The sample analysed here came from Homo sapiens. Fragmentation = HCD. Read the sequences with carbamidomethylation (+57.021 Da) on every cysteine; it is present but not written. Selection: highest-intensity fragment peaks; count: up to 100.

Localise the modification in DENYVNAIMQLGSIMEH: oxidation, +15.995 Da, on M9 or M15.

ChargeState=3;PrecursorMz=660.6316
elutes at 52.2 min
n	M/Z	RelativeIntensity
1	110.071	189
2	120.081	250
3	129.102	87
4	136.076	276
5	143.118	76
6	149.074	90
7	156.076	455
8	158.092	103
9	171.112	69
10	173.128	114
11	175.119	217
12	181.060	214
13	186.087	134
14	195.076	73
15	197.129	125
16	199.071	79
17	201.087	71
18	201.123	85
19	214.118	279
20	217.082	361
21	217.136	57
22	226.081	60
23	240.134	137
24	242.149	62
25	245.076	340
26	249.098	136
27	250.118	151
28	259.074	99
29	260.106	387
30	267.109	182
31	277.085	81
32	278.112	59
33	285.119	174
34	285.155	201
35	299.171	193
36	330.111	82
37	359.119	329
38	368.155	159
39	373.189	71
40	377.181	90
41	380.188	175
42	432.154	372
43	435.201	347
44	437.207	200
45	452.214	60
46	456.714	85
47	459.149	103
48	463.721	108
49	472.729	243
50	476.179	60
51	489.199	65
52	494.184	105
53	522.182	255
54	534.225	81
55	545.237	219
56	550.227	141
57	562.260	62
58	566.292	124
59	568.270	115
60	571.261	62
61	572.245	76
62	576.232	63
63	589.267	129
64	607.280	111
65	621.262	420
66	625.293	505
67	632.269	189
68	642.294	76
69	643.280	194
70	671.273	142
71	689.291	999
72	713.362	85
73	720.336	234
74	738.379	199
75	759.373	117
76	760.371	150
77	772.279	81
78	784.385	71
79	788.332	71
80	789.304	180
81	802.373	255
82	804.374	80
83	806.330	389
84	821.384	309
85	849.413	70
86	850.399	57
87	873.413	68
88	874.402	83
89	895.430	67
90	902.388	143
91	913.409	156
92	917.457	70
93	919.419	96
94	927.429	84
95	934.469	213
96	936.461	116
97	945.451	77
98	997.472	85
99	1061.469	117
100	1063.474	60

The modification must be on M15, not on M9, to fit y3+ at 432.154, y4+ at 545.237 and y6+ at 689.291. DENYVNAIMQLGSIM[+15.9949]EH, with M15 as the site.

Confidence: 0.99
Assigned peaks: 110.071 is immonium H | 136.076 is immonium Y | 156.076 is y1+ | 217.082 is a2+ | 245.076 is b2+ | 267.109 is y2-H2O+ | 285.119 is y2+ | 285.155 is int(VNA) | 299.171 is int(NAI) | 359.119 is b3+ | 368.155 is y3-CH4SO+ | 373.189 is int(IMQ) | 377.181 is int(NYV) | 432.154 is y3+ | 456.714 is y8-H2O++ | 494.184 is a4+ | 522.182 is b4+ | 545.237 is y4+ | 568.270 is y5-CH4SO+ | 625.293 is y6-CH4SO+ | 632.269 is y5+ | 689.291 is y6+ | 738.379 is y7-CH4SO+ | 789.304 is b7-NH3+ | 802.373 is y7+ | 806.330 is b7+ | 902.388 is b8-NH3+ | 913.409 is y8-NH3+ | 919.419 is b8+ | 997.472 is y9-CH4SO+ | 1061.469 is y9+
Looks chimeric with: QM[+15.9949]AEIAVNAVLTVADMER/3 at m/z 659.66, with 175.119 is y1+ | 435.201 is y3+ | 476.179 is b4+ | 550.227 is y4+ | 589.267 is b5+ | 621.262 is y5+ | 720.336 is y6+ | 759.373 is b7+ | 821.384 is y7+ | 873.413 is b8+ | 934.469 is y8+